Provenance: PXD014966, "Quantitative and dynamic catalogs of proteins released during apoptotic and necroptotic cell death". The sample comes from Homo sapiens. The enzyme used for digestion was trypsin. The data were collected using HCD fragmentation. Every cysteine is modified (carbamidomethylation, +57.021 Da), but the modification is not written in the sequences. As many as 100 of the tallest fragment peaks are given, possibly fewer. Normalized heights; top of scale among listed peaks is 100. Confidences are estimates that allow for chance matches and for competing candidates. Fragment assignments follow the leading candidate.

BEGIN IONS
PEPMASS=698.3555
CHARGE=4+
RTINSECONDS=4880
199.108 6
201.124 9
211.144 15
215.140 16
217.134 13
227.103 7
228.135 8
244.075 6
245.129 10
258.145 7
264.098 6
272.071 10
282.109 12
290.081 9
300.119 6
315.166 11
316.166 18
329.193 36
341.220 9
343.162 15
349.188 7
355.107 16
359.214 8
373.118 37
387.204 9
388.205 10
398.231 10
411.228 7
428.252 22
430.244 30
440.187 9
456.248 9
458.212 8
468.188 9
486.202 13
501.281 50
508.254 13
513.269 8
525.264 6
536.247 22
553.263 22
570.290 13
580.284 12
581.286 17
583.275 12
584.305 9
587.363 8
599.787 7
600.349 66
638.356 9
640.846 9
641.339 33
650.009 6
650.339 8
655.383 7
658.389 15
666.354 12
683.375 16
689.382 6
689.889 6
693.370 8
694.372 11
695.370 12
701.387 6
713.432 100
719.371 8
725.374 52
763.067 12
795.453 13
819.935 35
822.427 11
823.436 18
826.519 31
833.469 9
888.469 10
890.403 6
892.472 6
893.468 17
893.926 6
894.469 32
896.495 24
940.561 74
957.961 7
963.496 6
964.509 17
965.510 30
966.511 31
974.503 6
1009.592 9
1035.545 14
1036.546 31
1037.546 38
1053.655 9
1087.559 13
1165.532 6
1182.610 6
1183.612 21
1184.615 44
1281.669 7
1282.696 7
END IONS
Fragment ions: 725.37: y20^3+, 373.12: b3-18, 819.94: y15^2+, 965.51: y18-18^2+, 896.50: y8, 658.39: y6, 795.45: y7, 1087.56: y20^2+, 486.20: b4-18, 763.07: y21^3+, 398.23: y7^2+, 888.47: y16^2+, 272.07: b2-18, 1009.59: y9, 290.08: b2, 650.34: y18^3+ iso1, 974.50: y18^2+, 650.01: y18^3+
Top candidate: ECTLLPETAHPDAAFQLTHAAQQLK, strong
PTMs: only the fixed ones; Elemental formula: C122H192N34O39S; Theoretical neutral mass: 2789.3807 Da; Backbone bonds with an ion: 10 of 24; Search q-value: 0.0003; Species: Homo sapiens; Order taken from the database: E1-C2, T3-L4, P6-E7, T8-A9, P11-Q16, A20-K25